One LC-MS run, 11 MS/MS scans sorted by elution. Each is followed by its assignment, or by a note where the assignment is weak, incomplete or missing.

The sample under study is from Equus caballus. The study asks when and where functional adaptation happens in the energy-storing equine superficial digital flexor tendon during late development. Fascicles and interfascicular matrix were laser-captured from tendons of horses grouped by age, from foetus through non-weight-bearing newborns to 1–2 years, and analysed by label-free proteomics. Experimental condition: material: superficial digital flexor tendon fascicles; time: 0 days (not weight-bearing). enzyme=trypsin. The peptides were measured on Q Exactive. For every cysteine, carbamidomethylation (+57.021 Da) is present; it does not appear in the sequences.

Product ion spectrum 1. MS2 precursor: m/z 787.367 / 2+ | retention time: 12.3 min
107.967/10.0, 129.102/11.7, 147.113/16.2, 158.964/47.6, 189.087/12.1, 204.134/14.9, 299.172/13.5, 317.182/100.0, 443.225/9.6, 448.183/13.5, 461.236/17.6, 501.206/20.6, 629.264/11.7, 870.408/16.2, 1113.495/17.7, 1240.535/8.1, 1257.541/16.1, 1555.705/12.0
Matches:
1) GDRGDAGP(+15.99)KGADGSP(+15.99)GK 30%
Peak identities: 147.11: y1 +K, 204.13: y2 +G, 317.18: y3 +P(+15.99), 461.24: y5 +GS, 501.21: b5, 629.26: b7 +AG, 870.41: b9 +P(+15.99)K, 1113.50: b12 +GAD, 1257.54: b14 +GS, 129.10: y1-H2O, 299.17: y3-H2O, 443.23: y5-H2O

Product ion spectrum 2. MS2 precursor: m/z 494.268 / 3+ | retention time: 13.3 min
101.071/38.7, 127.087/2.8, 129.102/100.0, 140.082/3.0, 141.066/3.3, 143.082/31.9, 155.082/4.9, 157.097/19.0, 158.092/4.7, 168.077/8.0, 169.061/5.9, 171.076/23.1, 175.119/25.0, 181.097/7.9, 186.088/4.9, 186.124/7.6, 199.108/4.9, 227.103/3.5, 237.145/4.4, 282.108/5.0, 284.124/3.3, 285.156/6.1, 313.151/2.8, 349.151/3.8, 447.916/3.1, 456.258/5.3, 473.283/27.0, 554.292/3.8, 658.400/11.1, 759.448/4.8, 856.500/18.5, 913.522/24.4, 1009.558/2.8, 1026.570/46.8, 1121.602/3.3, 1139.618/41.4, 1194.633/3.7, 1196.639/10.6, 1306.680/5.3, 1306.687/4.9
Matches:
1) GVQGP(+15.99)P(+15.99)GPTGKP(+15.99)GKR 75%
Peak identities: 175.12: y1 +R, 473.28: y4 +P(+15.99)GK, 237.15: y4 2+, 658.40: y6 +GK, 759.45: y7 +T, 856.50: y8 +P, 913.52: y9 +G, 1026.57: y10 +P(+15.99), 1139.62: y11 +P(+15.99), 1196.64: y12 +G, 157.10: b2 +GV, 285.16: b3 +Q, 1306.68: b14, 158.09: y1-NH3, 456.26: y4-NH3, 1121.60: y11-H2O, 1306.69: y13-H2O, 129.10: a2, 127.09: int GP-CO, 143.08: int GP(+15.99)-CO, 155.08: int GP, 171.08: int GP(+15.99), 181.10: int PT-H2O, 186.09: int QG, 186.12: int GK, 199.11: int PT, 227.10: int P(+15.99)P(+15.99), 284.12: int GP(+15.99)P(+15.99), 313.15: int GPTG, 554.29: int P(+15.99)GPTGK, 101.07: imm. Q

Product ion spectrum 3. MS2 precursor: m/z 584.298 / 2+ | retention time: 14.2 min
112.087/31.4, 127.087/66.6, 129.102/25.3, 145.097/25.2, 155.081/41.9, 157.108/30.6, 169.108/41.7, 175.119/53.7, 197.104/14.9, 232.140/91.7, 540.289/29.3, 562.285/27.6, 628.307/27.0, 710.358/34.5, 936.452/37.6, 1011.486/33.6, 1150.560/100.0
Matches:
1) RGPAGTP(+15.99)GPEGR 40%
Peak identities: 175.12: y1 +R, 232.14: y2 +G, 628.31: y6, 1011.49: y11, 540.29: b6, 710.36: b8 +P(+15.99)G, 936.45: b10 +PE, 157.11: y1-H2O, 197.10: b2-NH3, 127.09: int GP-CO, 155.08: int GP, 112.09: imm. R-NH3

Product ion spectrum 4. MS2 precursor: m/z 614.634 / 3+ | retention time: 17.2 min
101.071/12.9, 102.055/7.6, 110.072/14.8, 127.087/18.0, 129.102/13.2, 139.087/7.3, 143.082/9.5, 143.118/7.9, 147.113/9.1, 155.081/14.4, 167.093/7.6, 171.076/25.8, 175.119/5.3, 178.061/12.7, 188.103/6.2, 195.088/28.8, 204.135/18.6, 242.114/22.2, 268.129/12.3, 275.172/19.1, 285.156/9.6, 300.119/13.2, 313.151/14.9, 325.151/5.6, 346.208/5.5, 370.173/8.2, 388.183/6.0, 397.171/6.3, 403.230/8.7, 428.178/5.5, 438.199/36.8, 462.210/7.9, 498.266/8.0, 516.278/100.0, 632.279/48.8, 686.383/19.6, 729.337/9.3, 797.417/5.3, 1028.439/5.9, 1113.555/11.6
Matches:
1) GHP(+15.99)GPP(+15.99)GPP(+15.99)GEQGLP(+15.99)GAAGK 70%
Peak identities: 147.11: y1 +K, 204.14: y2 +G, 275.17: y3 +A, 346.21: y4 +A, 403.23: y5 +G, 516.28: y6 +P(+15.99), 686.38: y8 +GL, 1113.56: y12, 195.09: b2 +GH, 462.21: b5 +P(+15.99)GP, 632.28: b7 +P(+15.99)G, 729.34: b8 +P, 1028.44: b11 +P(+15.99)GE, 129.10: y1-H2O, 797.42: y9-NH3, 167.09: a2, 127.09: int GP-CO, 143.08: int AA, 155.08: int GP, 171.08: int P(+15.99)G, 242.11: int P(+15.99)GA, 268.13: int P(+15.99)GP, 300.12: int P(+15.99)GE, 313.15: int P(+15.99)GAA, 325.15: int GPP(+15.99)G, 370.17: int P(+15.99)GAAG, 397.17: int PP(+15.99)GE, 428.18: int P(+15.99)GEQ, 438.20: int P(+15.99)GPP(+15.99)G, 101.07: imm. Q, 102.06: imm. E, 110.07: imm. H

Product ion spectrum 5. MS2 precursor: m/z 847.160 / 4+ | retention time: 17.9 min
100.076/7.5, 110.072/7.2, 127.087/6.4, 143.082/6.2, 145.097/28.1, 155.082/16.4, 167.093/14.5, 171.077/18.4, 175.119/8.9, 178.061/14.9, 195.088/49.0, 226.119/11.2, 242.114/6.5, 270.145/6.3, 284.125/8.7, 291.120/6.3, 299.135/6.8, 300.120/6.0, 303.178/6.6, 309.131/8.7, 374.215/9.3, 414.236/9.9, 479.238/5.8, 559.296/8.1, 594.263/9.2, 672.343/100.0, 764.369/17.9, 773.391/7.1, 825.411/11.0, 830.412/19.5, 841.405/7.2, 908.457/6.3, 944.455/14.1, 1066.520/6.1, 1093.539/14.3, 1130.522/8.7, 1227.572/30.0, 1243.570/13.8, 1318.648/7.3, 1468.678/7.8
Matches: none found

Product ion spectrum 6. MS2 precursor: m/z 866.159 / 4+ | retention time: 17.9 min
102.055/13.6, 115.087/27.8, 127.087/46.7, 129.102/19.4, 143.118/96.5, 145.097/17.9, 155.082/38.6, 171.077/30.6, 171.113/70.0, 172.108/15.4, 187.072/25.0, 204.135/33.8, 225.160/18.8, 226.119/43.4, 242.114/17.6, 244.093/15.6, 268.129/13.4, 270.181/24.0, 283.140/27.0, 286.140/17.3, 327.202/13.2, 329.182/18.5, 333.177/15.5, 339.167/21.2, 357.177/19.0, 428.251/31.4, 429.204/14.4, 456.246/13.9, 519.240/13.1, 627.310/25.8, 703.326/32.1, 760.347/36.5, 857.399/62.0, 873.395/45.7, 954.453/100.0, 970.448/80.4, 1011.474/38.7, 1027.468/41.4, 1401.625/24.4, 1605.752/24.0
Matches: unassigned

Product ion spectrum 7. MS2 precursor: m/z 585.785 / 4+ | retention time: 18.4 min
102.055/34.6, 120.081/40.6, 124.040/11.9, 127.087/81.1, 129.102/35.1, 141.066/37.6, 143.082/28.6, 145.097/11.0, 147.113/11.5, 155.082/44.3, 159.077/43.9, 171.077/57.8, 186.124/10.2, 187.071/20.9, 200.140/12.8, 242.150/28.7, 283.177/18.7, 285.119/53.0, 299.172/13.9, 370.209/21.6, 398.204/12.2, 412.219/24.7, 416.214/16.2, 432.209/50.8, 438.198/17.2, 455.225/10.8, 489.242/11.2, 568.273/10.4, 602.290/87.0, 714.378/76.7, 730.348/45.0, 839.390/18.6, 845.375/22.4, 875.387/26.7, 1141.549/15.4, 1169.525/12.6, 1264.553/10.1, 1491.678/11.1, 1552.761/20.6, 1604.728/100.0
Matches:
1) GEP(+15.99)GNIGFP(+15.99)GP(+15.99)KGPSGEP(+15.99)GKPGDK 25%
2) GEP(+15.99)GNIGFP(+15.99)GP(+15.99)KGPSGEPGKP(+15.99)GDK 10%
Same sequence; the site is what is uncertain.
Peak identities (first sequence): 147.11: y1 +K, 416.21: y4 +PGD, 714.38: y7 +P(+15.99)GK, 1141.55: y12, 1552.76: y16, 187.07: b2 +GE, 129.10: y1-H2O, 398.20: y4-H2O, 159.08: a2, 283.18: int KGP, 285.12: int P(+15.99)GN, 299.17: int GP(+15.99)K, 370.21: int KGPS, 412.22: int P(+15.99)GP(+15.99)K, 455.23: int P(+15.99)GNIG, 568.27: int P(+15.99)GKPGD, 602.29: int P(+15.99)GNIGF, 102.06: imm. E, 120.08: imm. F

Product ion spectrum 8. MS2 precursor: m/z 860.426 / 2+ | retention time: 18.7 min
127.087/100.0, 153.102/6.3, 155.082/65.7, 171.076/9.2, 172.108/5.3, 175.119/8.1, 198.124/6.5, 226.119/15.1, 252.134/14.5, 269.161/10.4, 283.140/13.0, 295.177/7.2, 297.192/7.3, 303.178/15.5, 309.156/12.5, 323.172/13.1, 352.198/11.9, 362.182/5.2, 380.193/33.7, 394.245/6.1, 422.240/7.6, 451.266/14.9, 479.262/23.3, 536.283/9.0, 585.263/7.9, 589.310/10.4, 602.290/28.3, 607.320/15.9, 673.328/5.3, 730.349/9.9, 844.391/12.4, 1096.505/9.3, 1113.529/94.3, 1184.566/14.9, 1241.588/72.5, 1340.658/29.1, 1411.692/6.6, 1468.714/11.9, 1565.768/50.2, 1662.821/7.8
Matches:
1) GPPGAVGAP(+15.99)GVNGAP(+15.99)GEAGR 70%
Peak identities: 175.12: y1 +R, 303.18: y3 +AG, 602.29: y6 +P(+15.99)GE, 673.33: y7 +A, 730.35: y8 +G, 844.39: y9 +N, 1113.53: y12 +P(+15.99)GV, 1184.57: y13 +A, 1241.59: y14 +G, 1340.66: y15 +V, 1411.69: y16 +A, 1468.71: y17 +G, 1565.77: y18 +P, 1662.82: y19 +P, 155.08: b2 +GP, 252.13: b3 +P, 309.16: b4 +G, 380.19: b5 +A, 479.26: b6 +V, 536.28: b7 +G, 607.32: b8 +A, 585.26: y6-NH3, 1096.51: y12-NH3, 362.18: b5-H2O, 589.31: b8-H2O, 127.09: a2, 352.20: a5, 451.27: a6, 171.08: int P(+15.99)G, 226.12: int PGA, 323.17: int PPGA, 422.24: int PPGAV

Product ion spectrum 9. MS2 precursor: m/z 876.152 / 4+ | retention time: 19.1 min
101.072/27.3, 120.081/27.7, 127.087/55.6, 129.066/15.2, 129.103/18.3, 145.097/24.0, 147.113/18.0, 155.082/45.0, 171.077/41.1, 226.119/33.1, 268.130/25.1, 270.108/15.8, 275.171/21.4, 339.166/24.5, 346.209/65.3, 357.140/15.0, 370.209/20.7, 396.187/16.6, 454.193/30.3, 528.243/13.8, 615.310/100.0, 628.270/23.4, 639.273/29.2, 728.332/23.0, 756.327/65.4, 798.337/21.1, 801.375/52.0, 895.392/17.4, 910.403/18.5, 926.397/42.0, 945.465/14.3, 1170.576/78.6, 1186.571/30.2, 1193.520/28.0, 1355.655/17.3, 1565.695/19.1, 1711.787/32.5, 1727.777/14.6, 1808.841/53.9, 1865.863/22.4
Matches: no confident match

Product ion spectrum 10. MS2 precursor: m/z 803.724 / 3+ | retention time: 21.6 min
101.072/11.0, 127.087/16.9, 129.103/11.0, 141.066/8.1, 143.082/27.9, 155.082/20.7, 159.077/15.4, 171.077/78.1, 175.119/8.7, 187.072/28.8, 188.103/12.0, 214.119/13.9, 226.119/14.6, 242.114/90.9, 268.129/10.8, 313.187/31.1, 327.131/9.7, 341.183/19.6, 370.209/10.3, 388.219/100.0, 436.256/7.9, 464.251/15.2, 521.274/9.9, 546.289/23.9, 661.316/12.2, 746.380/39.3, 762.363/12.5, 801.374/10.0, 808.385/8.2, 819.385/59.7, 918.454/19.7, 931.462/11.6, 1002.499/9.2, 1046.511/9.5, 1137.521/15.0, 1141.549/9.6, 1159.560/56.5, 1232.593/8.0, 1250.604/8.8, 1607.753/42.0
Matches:
1) GETGPP(+15.99)GPVGSQGLP(+15.99)GAVGTDGTP(+15.99)GAK 35%
Peak identities: 388.22: y4, 546.29: y6 +GT, 661.32: y7 +D, 762.36: y8 +T, 819.39: y9 +G, 918.45: y10 +V, 1046.51: y12 +GA, 1159.56: y13 +P(+15.99), 187.07: b2 +GE, 808.39: b9, 1137.52: b13, 1250.60: b14 +L, 129.10: y1-H2O, 370.21: y4-H2O, 801.37: y9-H2O, 1141.55: y13-H2O, 327.13: b4-H2O, 1232.59: b14-H2O, 159.08: a2, 127.09: int GP-CO, 143.08: int P(+15.99)G-CO, 155.08: int GP, 171.08: int P(+15.99)G, 242.11: int P(+15.99)GA, 268.13: int GPP(+15.99), 341.18: int PVGS, 464.25: int PP(+15.99)GPV, 521.27: int PP(+15.99)GPVG, 101.07: imm. Q

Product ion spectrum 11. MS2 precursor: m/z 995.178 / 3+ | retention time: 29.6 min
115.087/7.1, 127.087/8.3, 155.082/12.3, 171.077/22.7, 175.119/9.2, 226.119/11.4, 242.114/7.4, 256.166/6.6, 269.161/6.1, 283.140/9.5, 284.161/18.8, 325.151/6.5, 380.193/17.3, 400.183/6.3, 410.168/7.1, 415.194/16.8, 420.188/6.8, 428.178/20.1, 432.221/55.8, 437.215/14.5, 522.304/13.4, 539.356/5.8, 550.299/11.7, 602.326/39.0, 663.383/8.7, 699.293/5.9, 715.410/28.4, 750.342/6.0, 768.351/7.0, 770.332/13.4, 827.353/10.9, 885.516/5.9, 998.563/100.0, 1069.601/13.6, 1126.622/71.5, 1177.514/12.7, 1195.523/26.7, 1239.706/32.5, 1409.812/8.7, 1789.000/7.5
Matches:
1) GPSGEP(+15.99)GTAGPP(+15.99)GTPGPQGLLGAP(+15.99)GILGLP(+15.99)GSR 65%
Peak identities: 175.12: y1 +R, 432.22: y4 +P(+15.99)GS, 602.33: y6 +GL, 715.41: y7 +L, 885.52: y9 +GI, 998.56: y10 +P(+15.99), 1069.60: y11 +A, 1126.62: y12 +G, 1239.71: y13 +L, 1409.81: y15 +GL, 1789.00: y19, 155.08: b2 +GP, 242.11: b3 +S, 428.18: b5 +GE, 699.29: b8 +P(+15.99)GT, 770.33: b9 +A, 827.35: b10 +G, 1195.52: b14, 415.19: y4-NH3, 410.17: b5-H2O, 1177.51: b14-H2O, 127.09: a2, 400.18: a5, 171.08: int P(+15.99)G, 226.12: int PQ, 283.14: int GPQ, 284.16: int P(+15.99)GI, 325.15: int GPP(+15.99)G, 380.19: int PGPQ, 437.22: int PGPQG, 550.30: int PGPQGL